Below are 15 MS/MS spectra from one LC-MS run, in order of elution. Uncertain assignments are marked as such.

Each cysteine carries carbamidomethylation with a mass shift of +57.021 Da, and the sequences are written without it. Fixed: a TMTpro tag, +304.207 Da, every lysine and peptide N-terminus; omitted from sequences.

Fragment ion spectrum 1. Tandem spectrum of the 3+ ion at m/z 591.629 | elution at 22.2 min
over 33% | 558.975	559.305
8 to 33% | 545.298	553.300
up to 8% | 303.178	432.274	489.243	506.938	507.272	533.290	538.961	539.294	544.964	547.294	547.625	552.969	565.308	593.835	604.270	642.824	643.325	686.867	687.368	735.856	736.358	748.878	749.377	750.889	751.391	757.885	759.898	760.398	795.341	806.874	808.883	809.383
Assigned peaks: y3+ +AGR (303.178); y5+ +GE (489.243); y6+ +D (604.270); b8++ (642.824); b10++ +GE (735.856); b8-H3PO4++ (593.835); b10-H3PO4++ (686.867); precursor-H3PO4+++ (558.975); precursor-H3PO4+++ isotope (559.305); b8++ isotope (643.325); b10-H3PO4++ isotope (687.368); b10++ isotope (736.358)
Call: LSRANS[+79.9663]RDGEAGR, 0.45 or LS[+79.9663]RANSRDGEAGR, 0.45
The site of the modification is ambiguous.

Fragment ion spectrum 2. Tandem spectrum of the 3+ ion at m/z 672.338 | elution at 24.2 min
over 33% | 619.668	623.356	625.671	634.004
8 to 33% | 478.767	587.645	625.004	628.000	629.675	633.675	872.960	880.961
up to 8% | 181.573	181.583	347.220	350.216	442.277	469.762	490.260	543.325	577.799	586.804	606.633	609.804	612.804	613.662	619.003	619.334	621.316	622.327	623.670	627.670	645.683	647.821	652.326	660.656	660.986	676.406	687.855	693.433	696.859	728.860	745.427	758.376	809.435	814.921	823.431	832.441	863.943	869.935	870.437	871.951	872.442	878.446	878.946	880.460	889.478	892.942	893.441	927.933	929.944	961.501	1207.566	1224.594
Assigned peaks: y4+ (442.277); y5+ +T (543.325); y6++ +R (350.216); y8++ +QE (478.767); y10++ +SE (586.804); b3+ +RTN (676.406); y8-H2O++ (469.762); y10-H2O++ (577.799); y11-H3PO4++ (621.316); y13-H3PO4++ (728.860); b4-H3PO4+ (745.427); b6-H3PO4+ (961.501); b8-H3PO4++ (609.804); b9-H3PO4++ (687.855); b12-H3PO4++ (823.431); b13-H3PO4++ (871.951)
Call: RTNS[+79.9663]SEQERTGLPR, 0.65 or RTNSS[+79.9663]EQERTGLPR, 0.25
The site of the modification is ambiguous.

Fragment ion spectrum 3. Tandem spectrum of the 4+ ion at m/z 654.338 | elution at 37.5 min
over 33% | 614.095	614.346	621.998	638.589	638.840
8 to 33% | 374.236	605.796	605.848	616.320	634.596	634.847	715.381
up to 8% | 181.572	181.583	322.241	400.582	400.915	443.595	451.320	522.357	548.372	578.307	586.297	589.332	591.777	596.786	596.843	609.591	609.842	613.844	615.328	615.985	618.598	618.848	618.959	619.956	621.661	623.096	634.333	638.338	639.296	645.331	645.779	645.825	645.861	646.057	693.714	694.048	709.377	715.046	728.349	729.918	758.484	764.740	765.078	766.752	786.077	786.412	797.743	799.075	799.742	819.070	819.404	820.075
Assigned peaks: y1+ +K (451.320); y2+ +A (522.357); y4+ +HV (758.484); y7+++ +RRE (400.582); y8+++ +E (443.595); y15+++ (715.046); precursor-CH4SO++++ (638.338)
Call: S[+79.9663]PLAQM[+15.9949]EEERREHVAK, 0.90
Modified residues: phosphorylation on S1 and oxidation on M6
Molecular formula: C95[13C]14H183N28[15N]4O37PS

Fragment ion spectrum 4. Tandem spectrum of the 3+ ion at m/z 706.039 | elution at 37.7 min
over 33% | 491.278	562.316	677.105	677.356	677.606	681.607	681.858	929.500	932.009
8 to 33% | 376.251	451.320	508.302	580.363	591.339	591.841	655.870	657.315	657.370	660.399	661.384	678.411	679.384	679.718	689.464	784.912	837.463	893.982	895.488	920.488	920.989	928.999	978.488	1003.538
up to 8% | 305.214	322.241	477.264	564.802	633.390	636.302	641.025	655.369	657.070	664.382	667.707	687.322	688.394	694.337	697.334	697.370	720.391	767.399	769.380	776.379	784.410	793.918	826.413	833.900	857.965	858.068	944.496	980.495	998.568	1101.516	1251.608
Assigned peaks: y1+ +K (451.320); y2+ +E (580.363); y4+ +QE (837.463); y6+ +PS[+79.9663] (1101.516); b6++ (508.302); y6-H3PO4+ (1003.538); b3-H2O+ (657.370); b6-NH3+ (998.568); b8-H3PO4++ (591.339); b9-H3PO4++ (655.369); b11-H3PO4++ (784.410); intact tag (305.214); b8-H3PO4++ isotope (591.841); b9-H3PO4++ isotope (655.870); b11-H3PO4++ isotope (784.912)
Call: NQQIARPS[+79.9663]QEEK, 0.90
Modified residues: phosphorylation on S8
Molecular formula: C74[13C]14H149N22[15N]4O31P

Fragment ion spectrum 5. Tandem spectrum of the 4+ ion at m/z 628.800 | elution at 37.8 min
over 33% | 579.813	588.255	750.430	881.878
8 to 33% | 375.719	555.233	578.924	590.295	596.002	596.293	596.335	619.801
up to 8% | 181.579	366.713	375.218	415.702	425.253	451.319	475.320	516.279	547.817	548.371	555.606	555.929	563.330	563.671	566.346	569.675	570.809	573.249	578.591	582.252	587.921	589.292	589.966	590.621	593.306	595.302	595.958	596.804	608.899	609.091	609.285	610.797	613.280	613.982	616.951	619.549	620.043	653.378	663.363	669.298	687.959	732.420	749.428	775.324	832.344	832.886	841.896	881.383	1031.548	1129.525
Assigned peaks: y1+ +K (451.319); y2+ +D (566.346); y3+ +S (653.378); y4+ +P (750.430); y4++ (375.719); y5++ +V (425.253); b10++ (775.324); b11++ +N (832.344); b11+++ (555.233); b12++ +V (881.878); b15+++ +PSD (687.959); y4-H2O+ (732.420); y4-H2O++ (366.713); b12-H3PO4++ (832.886)
Call: QHS[+79.9663]GDHENLM[+15.9949]NVPSDK, 0.90
Modified residues: phosphorylation on S3 and oxidation on M10
Molecular formula: C89[13C]14H165N26[15N]4O38PS

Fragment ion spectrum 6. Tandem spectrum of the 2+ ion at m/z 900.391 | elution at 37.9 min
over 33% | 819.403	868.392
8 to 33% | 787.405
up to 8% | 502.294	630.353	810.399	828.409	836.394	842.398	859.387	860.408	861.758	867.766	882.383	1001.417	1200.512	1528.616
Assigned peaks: y9+ (1001.417); y11+ +QA (1200.512); b12+ (1528.616); b3-H3PO4+ (502.294); b4-H3PO4+ (630.353); precursor-CH4SO++ (868.392)
Call: GAS[+79.9663]QAGM[+15.9949]TGYGM[+15.9949]PR, 0.90
Modified residues: phosphorylation on S3, oxidation on M7 and oxidation on M12
Molecular formula: C64[13C]7H116N19[15N]2O27PS2

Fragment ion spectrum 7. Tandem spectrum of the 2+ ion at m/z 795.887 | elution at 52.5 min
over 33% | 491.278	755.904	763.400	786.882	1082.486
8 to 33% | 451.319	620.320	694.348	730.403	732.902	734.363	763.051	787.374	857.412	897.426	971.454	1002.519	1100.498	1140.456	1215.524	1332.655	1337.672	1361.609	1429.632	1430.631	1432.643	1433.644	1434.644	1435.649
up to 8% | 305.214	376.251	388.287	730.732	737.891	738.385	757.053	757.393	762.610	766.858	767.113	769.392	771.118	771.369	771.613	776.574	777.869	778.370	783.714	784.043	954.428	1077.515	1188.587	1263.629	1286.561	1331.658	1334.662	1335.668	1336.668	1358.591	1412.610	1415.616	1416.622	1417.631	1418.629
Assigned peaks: y1+ +K (451.319); y2+ +Y[+79.9663] (694.348); y3+ +Y (857.412); y4+ +N (971.454); y5+ +E (1100.498); y6+ +D (1215.524); b1+ +A (376.251); b2+ +D (491.278); b3+ +E (620.320); b4+ +N (734.363); b5+ +Y (897.426); b6+ +Y[+79.9663] (1140.456); y4-NH3+ (954.428); y5-H2O+ (1082.486); precursor-H2O++ (786.882); precursor-NH3++ (787.374); intact tag (305.214)
Call: ADENYY[+79.9663]K, 0.99
Modified residues: phosphorylation on Y6
Molecular formula: C56[13C]14H106N11[15N]4O24P

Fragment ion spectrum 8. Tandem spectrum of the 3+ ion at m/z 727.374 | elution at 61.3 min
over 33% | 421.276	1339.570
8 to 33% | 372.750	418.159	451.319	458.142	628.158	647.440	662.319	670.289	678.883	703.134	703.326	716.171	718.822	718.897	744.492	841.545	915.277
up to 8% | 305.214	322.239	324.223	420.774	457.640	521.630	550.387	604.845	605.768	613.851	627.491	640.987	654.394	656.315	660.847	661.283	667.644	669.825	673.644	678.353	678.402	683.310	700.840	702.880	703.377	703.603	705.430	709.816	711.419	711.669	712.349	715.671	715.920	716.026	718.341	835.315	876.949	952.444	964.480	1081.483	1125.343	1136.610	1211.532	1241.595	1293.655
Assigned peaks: y1+ +K (451.319); y2+ +V (550.387); y3+ +P (647.440); y3++ (324.223); y4+ +P (744.492); y4++ (372.750); y5+ +P (841.545); y5++ (421.276); b5+ (952.444); b6+ +E (1081.483); b7++ +E (605.768); b8+ +E (1339.570); b8++ (670.289); b9++ +P (718.822); b8-H3PO4+ (1241.595); b8-H2O++ (661.283); b9-H3PO4++ (669.825); b9-H2O++ (709.816); intact tag (305.214)
Call: HTS[+79.9663]LEEEEPPPVK, 0.75 or HT[+79.9663]SLEEEEPPPVK, 0.25
The site of the modification is ambiguous.

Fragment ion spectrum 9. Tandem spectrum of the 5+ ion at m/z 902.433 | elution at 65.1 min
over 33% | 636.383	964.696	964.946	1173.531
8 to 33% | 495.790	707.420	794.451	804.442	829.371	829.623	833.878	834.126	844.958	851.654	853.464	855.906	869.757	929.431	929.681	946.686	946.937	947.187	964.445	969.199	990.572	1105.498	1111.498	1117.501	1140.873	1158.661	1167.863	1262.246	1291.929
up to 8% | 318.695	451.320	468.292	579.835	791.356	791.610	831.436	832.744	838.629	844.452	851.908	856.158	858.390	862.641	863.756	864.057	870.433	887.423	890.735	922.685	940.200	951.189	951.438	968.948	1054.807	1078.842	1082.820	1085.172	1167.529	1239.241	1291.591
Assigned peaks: y4+ (468.292); y6+ +PA (636.383); y6++ (318.695); y7+ +A (707.420); y8+ +S (794.451); y10+ +PV (990.572); y10++ (495.790); y12+ +PA (1158.661); y12++ (579.835); b12++ (887.423); b19+++ (832.744); b27+++ (1117.501); b29+++ +PA (1173.531); b33+++ (1291.591); b33+++ isotope (1291.929)
Call: TLCEEEDEGHIRPQQAAARPSSAEDTS[+79.9663]PAPVSAPAPPVR, 0.40 or TLCEEEDEGHIRPQQAAARPSS[+79.9663]AEDTSPAPVSAPAPPVR, 0.05 or TLCEEEDEGHIRPQQAAARPS[+79.9663]SAEDTSPAPVSAPAPPVR, 0.05
The site of the modification is ambiguous.

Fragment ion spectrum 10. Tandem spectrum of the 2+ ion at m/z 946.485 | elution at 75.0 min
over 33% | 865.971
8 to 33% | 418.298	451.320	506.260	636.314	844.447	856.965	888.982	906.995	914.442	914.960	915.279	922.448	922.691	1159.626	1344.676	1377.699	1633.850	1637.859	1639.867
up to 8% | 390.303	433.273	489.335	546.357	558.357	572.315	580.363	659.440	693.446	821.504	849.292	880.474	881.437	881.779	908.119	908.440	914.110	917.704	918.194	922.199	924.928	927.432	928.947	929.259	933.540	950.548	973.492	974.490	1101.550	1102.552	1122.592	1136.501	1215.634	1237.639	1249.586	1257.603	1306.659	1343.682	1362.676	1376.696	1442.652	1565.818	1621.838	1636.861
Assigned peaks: y1+ +K (451.320); y2+ +E (580.363); y3+ +L (693.446); y4+ +Q (821.504); y5+ +E (950.548); y7+ +GD (1122.592); b1+ +I (418.298); b2+ +A (489.335); y10-H3PO4+ (1376.696); b3-H3PO4+ (558.357); b6-H3PO4+ (844.447); b7-H3PO4+ (973.492); b8-H3PO4+ (1101.550); b10-H3PO4+ (1343.682); a1+ (390.303)
Call: IAS[+79.9663]NGDEQLEK, 0.99
Modified residues: phosphorylation on S3
Molecular formula: C65[13C]14H133N16[15N]4O30P

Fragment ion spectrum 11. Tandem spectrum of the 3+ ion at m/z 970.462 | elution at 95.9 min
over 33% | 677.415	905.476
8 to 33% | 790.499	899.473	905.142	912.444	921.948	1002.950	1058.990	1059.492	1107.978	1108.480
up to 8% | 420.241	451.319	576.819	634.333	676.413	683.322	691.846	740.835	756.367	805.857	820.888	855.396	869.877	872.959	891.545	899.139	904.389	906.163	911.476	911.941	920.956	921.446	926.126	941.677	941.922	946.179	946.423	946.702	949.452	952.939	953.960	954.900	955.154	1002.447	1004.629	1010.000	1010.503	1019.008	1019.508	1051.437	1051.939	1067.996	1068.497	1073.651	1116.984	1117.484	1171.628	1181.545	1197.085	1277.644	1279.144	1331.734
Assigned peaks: y1+ +K (451.319); y3+ +PE (677.415); y4+ +L (790.499); y5+ +T (891.545); y6+ +L (1004.629); y7+ +S[+79.9663] (1171.628); b1+ +D (420.241); b6++ (683.322); b7++ +D (740.835); b9++ +EE (869.877); b13++ (1116.984); y7-H3PO4+ (1073.651); y9-H3PO4+ (1331.734); b5-H3PO4++ (576.819); b6-H3PO4++ (634.333); b7-H3PO4++ (691.846); b8-H3PO4++ (756.367); b9-H3PO4++ (820.888); b10-H3PO4++ (904.389); b12-H2O++ (1051.437); b13-H3PO4++ (1067.996); b13-H2O++ (1107.978); b13-NH3++ (1108.480); b12-H2O++ isotope (1051.939); b13-H3PO4++ isotope (1068.497); b13++ isotope (1117.484)
Call: DCAKS[+79.9663]DDEES[+79.9663]LTLPEK, 0.99
Modified residues: phosphorylation on S5 and phosphorylation on S10
Molecular formula: C98[13C]21H198N22[15N]6O48P2S

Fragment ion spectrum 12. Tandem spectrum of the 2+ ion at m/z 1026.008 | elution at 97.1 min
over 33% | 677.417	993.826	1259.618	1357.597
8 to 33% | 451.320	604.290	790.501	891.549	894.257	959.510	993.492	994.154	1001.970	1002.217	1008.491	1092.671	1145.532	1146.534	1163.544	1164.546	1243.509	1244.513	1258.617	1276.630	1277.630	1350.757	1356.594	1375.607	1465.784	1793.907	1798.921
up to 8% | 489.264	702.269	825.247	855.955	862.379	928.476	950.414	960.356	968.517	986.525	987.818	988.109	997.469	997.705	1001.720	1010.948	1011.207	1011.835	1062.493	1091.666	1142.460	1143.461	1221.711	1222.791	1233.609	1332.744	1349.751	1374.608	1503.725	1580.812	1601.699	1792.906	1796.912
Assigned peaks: y1+ +K (451.320); y3+ +PE (677.417); y4+ +L (790.501); y5+ +T (891.549); y7+ +SL (1091.666); y9+ +EE (1349.751); b3+ +S[+79.9663]DD (702.269); b5+ +EE (960.356); b9+ (1374.608); b2-H3PO4+ (489.264); b3-H3PO4+ (604.290); b5-H3PO4+ (862.379); b7-H3PO4+ (1062.493); b7-H2O+ (1142.460); b8-H3PO4+ (1163.544); b8-H2O+ (1243.509); b9-H3PO4+ (1276.630); b9-H2O+ (1356.594); b8-H3PO4+ isotope (1164.546); b8-H2O+ isotope (1244.513)
Call: S[+79.9663]DDEESLTLPEK, 0.99
Modified residues: phosphorylation on S1
Molecular formula: C72[13C]14H142N15[15N]4O35P

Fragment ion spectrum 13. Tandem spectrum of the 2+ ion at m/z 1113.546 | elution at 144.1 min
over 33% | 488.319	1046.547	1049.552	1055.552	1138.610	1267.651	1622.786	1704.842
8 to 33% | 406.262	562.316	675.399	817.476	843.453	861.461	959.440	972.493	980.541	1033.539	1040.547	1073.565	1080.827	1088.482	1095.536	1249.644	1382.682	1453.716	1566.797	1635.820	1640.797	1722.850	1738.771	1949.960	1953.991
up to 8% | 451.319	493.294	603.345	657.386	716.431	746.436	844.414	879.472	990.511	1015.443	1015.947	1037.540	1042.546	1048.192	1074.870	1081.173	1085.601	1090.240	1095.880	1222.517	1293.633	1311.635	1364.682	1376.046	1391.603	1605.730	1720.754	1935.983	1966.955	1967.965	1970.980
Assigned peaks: y4+ (488.319); y5+ +D (603.345); y6+ +L (716.431); y7+ +T (817.476); y8+ +Y (980.541); y10+ +GT (1138.610); y11+ +E (1267.651); y12+ +D (1382.682); y13+ +A (1453.716); y14+ +I (1566.797); b1+ +T (406.262); b2+ +S (493.294); b5+ +S[+79.9663]IA (844.414); b6+ +D (959.440); b7+ +E (1088.482); b13+ (1738.771); y11-H2O+ (1249.644); y15-H3PO4+ (1635.820); y16-H3PO4+ (1722.850); b3-H3PO4+ (562.316); b4-H3PO4+ (675.399); b5-H3PO4+ (746.436); b6-H3PO4+ (861.461); b7-H3PO4+ (990.511); b10-H3PO4+ (1311.635); b10-H2O+ (1391.603); b12-H2O+ (1605.730); b13-H3PO4+ (1640.797); b13-H2O+ (1720.754); b16-H3PO4+ (1953.991)
Call: TSS[+79.9663]IADEGTYTLDSILR, 0.99
Modified residues: phosphorylation on S3
Molecular formula: C86[13C]7H154N21[15N]2O37P

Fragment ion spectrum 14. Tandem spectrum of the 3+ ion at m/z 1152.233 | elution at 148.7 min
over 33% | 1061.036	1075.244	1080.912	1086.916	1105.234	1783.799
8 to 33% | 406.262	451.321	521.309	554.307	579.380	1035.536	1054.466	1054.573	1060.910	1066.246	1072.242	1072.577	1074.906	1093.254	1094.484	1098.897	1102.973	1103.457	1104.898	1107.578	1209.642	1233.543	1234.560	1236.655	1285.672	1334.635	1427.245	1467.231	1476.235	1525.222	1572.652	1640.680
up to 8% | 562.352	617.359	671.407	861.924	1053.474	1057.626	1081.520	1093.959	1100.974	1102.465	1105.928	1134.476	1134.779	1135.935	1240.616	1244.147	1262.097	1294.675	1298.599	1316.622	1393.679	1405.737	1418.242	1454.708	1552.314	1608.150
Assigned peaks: y1+ +K (451.321); y2+ +Q (579.380); y7++ (554.307); y12++ (861.924); y16++ (1061.036); y19++ +LAL (1209.642); y24++ (1525.222); b1+ +T (406.262); b9+ (1334.635); y2-NH3+ (562.352); y20-H3PO4++ (1244.147); y21-H3PO4++ (1294.675); y24-H3PO4++ (1476.235); b4-H3PO4+ (671.407); b9-H3PO4+ (1236.655); b9-H2O+ (1316.622)
Call: TPS[+79.9663]VTS[+79.9663]LALPTTVEELEDEGARDQK, 0.65 or TPSVT[+79.9663]S[+79.9663]LALPTTVEELEDEGARDQK, 0.15 or TPS[+79.9663]VT[+79.9663]SLALPTTVEELEDEGARDQK, 0.05
The site of the modification is ambiguous.

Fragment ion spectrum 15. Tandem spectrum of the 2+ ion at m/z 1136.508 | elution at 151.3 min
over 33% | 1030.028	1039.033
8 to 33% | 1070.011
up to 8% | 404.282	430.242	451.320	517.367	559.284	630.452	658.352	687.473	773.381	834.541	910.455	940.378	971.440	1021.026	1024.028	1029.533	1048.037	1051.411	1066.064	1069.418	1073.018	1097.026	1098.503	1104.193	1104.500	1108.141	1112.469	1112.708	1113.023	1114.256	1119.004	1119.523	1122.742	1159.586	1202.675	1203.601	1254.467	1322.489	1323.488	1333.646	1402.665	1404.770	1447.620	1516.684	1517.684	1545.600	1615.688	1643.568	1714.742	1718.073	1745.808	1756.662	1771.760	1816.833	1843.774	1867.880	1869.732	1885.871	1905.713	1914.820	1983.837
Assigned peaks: y4+ (430.242); y5+ +E (559.284); y6+ +V (658.352); y7+ +D (773.381); y8+ +S[+79.9663] (940.378); y9+ +E (1069.418); b1+ +V (404.282); b2+ +L (517.367); b3+ +L (630.452); b4+ +G (687.473); b5+ +F (834.541); b8+ +S[+79.9663]SD (1203.601); y9-H3PO4+ (971.440); y9-H2O+ (1051.411); b11-H3PO4+ (1516.684); b11-H3PO4+ isotope (1517.684)
Call: VLLGFS[+79.9663]SDES[+79.9663]DVEASPR, 0.60 or VLLGFSS[+79.9663]DES[+79.9663]DVEASPR, 0.30
The site of the modification is ambiguous.

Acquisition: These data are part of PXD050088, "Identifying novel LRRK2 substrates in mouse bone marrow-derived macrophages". The sample material stems from Mus musculus. The study asks how the Parkinson's disease-linked LRRK2 G2019S variant, and a kinase-dead D1994A mutant, change LRRK2 substrate phosphorylation in mouse bone marrow-derived macrophages after lysosomal damage. Wild-type and mutant macrophages, untreated or treated with LLOMe, were compared by TMTpro 16-plex proteomics and phosphoproteomics with four replicates per condition. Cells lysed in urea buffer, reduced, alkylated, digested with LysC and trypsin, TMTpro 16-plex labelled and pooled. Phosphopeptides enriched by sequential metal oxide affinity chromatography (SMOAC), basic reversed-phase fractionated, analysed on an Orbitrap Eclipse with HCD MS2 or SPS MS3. Conditions of this sample: material: bone marrow-derived macrophages. Peptides were generated by digestion with trypsin. Recorded with CID fragmentation (instrument: Orbitrap Eclipse).